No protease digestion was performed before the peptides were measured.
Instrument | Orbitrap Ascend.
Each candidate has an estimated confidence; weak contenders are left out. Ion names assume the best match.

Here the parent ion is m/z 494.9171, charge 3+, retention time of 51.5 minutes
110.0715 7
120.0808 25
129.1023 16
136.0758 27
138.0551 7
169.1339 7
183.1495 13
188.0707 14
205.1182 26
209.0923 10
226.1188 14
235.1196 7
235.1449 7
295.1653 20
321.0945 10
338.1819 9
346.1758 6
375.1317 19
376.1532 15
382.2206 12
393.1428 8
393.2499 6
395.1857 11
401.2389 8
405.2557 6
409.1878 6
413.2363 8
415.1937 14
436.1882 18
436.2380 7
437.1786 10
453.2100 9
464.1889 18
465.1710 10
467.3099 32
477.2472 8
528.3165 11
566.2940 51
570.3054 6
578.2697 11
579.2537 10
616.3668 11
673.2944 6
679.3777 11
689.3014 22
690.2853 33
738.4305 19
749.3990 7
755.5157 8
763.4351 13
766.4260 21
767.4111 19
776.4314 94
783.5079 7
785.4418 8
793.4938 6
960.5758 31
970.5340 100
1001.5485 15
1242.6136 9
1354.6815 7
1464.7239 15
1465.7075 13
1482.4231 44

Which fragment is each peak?
110.07 (imm. H) | 136.08 (imm. Y) | 338.18 (y2) | 436.19 (y3-NH3) | 453.21 (y3) | 464.19 (b4-H2O) | 465.17 (b4-NH3) | 566.29 (y4) | 579.25 (b5) | 679.38 (y5) | 689.30 (b6-H2O) | 690.29 (b6-NH3) | 776.43 (y6) | 1001.55 (y8) | 1354.68 (y11)

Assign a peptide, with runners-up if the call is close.
* QTDHPQPILDRY	0.99

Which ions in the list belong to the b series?
b5.

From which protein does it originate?
Integrin alpha-E (ITGAE, P38570), residues 797 to 808.